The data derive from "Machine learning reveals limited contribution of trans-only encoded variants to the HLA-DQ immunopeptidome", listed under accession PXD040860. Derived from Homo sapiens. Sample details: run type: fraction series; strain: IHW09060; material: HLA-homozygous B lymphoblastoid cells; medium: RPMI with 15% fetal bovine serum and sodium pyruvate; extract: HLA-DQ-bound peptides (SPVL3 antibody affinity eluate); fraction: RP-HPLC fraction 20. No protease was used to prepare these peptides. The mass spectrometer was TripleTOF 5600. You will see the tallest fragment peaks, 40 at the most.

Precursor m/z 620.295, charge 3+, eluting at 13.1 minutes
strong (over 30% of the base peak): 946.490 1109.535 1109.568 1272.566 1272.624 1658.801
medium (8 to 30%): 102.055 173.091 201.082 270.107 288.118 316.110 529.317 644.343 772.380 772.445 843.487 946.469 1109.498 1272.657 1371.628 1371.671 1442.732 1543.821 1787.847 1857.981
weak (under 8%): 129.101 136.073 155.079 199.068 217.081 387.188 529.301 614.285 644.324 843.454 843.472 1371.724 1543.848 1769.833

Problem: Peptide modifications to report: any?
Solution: No, there is none to report.

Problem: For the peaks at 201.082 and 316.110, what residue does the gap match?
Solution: That is a gap of 115.028, so it matches aspartate (D) (residue mass 115.027).

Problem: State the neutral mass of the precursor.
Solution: Evaluating 3 × (m/z − 1.00728) gives 1857.863 Da.

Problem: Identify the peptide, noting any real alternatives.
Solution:
* AEDTAVYYCARDLAAAR (almost certain, 99%)

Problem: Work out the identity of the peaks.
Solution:
ion	m/z
imm(E)	102.055
imm(Y)	136.073
a2	173.091
int(DT-H2O)	199.068
b2	201.082
int(DT)	217.081
a3	288.118
b3	316.110
int(DTAV)	387.188
precursor-H2O+++	614.285
y14++	772.380
y7	772.445
y8	843.487
y9	946.490
y10	1109.568
y11	1272.624
y12	1371.671
y13	1442.732
y14	1543.821
y15	1658.801
y16-H2O	1769.833
y16	1787.847

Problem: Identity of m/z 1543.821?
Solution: m/z 1543.821 is y14: the last 14 residues (TAVYYCARDLAAAR), charge 1+.

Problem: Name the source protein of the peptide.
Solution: Immunoglobulin alpha-2 heavy chain (P0DOX2), residues 87 to 103.

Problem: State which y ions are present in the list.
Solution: y7, y8, y9, y10, y11, y12, y13, y14, y15 and y16.

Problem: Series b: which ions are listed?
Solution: b2 and b3.